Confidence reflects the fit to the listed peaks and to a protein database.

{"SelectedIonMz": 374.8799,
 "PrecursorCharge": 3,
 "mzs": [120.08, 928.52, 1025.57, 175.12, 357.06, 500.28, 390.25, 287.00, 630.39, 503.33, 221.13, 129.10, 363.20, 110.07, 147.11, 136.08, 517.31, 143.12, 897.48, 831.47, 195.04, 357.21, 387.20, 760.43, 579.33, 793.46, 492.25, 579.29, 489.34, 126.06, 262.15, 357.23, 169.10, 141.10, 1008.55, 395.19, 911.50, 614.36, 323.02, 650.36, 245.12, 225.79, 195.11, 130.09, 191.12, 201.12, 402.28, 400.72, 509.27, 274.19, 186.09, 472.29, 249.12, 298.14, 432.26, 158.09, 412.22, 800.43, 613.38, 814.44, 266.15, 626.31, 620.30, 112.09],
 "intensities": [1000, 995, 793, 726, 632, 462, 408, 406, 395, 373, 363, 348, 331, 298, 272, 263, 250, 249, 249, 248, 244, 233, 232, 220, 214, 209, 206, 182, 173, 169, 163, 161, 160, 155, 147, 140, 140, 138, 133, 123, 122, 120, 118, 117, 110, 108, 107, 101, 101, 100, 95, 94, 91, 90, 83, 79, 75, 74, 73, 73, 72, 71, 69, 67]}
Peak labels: 147.11 is y1 | 390.25 is y3 | 503.33 is y4 | 760.43 is y6 | 831.47 is y7 | 928.52 is y8 | 1025.57 is y9 | 195.11 is b2 | 363.20 is b4 | 492.25 is b5 | 620.30 is b6 | 129.10 is y1-H2O | 130.09 is y1-NH3 | 613.38 is y5-H2O | 614.36 is y5-NH3 | 814.44 is y7-NH3 | 911.50 is y8-NH3 | 1008.55 is y9-NH3 | 266.15 is int. PPA | 298.14 is int. PAE | 357.23 is int. LSR | 395.19 is int. PPAE | 112.09 is imm(R-NH3)
Best candidate: PPPAEQLSRK [0.99]
Modifications: none
Molecular formula: C49H83N15O15
Error: -1.3 ppm
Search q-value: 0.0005
Precursor neutral mass: 1121.618 Da
Cleavage: one end was not made by the enzyme
Order not fixed by the main ion series: S8-R9

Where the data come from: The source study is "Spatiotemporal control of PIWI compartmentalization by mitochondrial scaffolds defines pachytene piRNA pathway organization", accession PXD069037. The sample was prepared from Mus musculus. Conditions of this sample: material: testis; genotype: wild type; time: adult; extract: immunoprecipitate. Protein digestion was performed with trypsin. The measurements were made on Q Exactive. Note that fragments of known charge are reported as if singly charged.